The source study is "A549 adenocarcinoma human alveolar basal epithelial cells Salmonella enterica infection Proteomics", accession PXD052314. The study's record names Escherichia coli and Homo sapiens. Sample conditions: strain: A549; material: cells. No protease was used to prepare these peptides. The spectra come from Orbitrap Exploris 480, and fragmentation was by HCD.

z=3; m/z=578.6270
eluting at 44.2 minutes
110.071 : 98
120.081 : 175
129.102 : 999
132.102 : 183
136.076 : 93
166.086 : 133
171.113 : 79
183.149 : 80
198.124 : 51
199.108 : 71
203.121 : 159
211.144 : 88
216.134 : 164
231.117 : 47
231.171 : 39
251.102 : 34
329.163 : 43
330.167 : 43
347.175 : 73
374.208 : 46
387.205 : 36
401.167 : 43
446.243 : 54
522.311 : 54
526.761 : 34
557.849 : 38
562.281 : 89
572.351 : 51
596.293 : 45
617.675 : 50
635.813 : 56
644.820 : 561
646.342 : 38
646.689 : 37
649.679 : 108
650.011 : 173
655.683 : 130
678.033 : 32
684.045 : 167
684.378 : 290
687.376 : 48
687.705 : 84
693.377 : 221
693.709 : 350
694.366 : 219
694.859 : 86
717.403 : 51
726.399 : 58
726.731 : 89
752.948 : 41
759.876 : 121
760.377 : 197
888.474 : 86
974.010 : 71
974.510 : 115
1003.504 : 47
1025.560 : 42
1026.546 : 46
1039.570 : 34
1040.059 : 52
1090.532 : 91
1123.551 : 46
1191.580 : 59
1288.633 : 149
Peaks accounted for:
F immonium 120.081
Y immonium 136.076
y_1 166.086
b_2-18 198.124
b_2-17 199.108
b_2 216.134
b_3-18 329.163
b_3 347.175
PTSD internal 401.167
b_4 446.243
y_10^2 596.293
y_11-18^2 635.813
y_11^2 644.820
y_13^2 759.876
y_6 760.377
y_7 888.474
y_8 1003.504
y_9 1090.532
y_10 1191.580
y_11 1288.633
Proposed peptide: SKMVPTSDKGRFYAF
How sure: 99%
Not ruled out: -
Theoretical neutral mass: 1732.8607 Da | Precursor error: -0.9 ppm | Protein: Elongation factor 2 (EEF2, P13639) | Residues whose order the peaks leave open: S1-K2, G10-A14